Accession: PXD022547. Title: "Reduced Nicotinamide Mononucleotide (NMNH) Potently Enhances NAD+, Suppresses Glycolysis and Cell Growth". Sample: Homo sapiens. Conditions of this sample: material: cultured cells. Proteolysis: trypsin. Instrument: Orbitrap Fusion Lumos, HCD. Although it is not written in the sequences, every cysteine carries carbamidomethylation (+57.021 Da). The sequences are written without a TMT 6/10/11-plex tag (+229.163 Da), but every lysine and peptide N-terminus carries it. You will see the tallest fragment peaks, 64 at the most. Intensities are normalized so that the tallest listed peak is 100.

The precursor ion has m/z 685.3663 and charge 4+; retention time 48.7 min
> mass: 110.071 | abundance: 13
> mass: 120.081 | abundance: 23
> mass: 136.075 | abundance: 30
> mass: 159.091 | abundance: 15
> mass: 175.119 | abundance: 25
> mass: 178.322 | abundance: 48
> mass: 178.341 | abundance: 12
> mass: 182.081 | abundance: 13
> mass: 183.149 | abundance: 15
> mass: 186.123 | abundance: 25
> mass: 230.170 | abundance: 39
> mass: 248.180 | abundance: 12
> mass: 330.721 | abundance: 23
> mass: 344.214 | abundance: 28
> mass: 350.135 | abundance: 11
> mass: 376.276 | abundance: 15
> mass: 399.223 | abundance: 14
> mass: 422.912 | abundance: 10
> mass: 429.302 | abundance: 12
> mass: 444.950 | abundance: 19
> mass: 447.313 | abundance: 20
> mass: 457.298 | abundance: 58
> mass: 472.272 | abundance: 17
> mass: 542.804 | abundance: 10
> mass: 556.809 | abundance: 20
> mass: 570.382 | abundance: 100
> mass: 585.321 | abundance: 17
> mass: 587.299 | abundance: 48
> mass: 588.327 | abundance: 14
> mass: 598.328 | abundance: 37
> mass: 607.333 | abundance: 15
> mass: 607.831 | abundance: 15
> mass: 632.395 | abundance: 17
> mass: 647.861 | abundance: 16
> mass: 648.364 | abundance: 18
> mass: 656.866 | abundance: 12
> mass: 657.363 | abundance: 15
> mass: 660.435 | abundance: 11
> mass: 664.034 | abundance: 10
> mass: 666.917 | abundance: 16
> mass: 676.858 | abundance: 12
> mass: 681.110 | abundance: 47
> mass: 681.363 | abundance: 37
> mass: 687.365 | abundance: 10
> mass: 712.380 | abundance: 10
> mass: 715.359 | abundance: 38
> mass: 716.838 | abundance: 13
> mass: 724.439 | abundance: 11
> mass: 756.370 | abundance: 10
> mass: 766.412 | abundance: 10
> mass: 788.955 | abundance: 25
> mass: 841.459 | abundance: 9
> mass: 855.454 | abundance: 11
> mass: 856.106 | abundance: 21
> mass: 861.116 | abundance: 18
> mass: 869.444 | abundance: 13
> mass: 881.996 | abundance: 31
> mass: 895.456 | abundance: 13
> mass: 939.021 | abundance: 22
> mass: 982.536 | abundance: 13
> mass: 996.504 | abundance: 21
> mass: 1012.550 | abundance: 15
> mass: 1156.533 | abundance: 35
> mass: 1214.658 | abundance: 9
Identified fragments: 175.119 y1, 660.435 y3, 330.721 y3²⁺, 666.917 y7²⁺, 444.950 y7³⁺, 724.439 y8²⁺, 788.955 y9²⁺, 881.996 y10²⁺, 588.327 y10³⁺, 939.021 y11²⁺, 1012.550 y12²⁺, 344.214 b2, 472.272 b3, 587.299 b4, 715.359 b5, 855.454 b16³⁺, 687.365 a5, 681.110 precursor-NH3⁴⁺, 120.081 immonium F, 159.091 immonium W, 230.170 cleaved tag, 681.363 precursor-NH3⁴⁺ M+1
Best hit: GGQDQFNWEDVKTDKQR, 99%
Mods: only the fixed ones; Mass error: -1.1 ppm; Explained intensity: 39%; Cleavages seen: 11 of 16; From protein: Multiple myeloma tumor-associated protein 2 (MMTAG2, Q9BU76); Organism: Homo sapiens; Observed mass: 2737.436 Da